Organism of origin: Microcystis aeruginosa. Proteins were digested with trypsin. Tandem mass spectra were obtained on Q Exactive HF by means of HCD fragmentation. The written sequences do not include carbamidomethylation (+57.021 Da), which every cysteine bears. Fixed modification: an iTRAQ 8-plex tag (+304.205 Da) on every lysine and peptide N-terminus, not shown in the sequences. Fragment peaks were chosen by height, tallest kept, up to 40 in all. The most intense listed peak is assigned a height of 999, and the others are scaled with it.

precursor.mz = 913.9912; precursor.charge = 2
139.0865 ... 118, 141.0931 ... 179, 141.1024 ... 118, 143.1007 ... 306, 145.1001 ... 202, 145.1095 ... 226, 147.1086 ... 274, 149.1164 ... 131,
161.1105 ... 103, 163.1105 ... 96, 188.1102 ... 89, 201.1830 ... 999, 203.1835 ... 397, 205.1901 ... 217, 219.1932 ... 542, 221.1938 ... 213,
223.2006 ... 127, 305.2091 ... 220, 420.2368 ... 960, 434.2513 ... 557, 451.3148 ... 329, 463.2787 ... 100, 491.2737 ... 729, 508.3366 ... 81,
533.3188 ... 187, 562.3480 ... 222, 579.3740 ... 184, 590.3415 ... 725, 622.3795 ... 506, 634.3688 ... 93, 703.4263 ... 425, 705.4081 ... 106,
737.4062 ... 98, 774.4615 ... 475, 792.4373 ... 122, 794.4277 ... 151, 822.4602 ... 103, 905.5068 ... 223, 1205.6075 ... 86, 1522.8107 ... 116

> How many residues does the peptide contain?
12 amino acid residues.

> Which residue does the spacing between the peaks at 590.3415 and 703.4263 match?
Observed 113.0848, residue mass 113.0841, matched to leucine or isoleucine (L/I).

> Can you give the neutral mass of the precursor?
(m/z − 1.00728) × 2 = 1825.968 Da.

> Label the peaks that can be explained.
b1 420.2368
b2 491.2737
b3 590.3415
y3 622.3795
b5 774.4615
b4 703.4263
y1 451.3148
b6 905.5068
a3 562.3480
whole tag 305.2091
y5 794.4277
a2 463.2787
y4 737.4062
b9 1205.6075

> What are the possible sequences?
DAVLAMQGN[Deamidated]GNK
Assignment confidence: confident
Other possibilities: nothing close

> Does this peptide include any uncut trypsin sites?
None were missed.

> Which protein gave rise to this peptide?
Elongation factor EF-G (fus, B0JHL1), residues 666 to 677.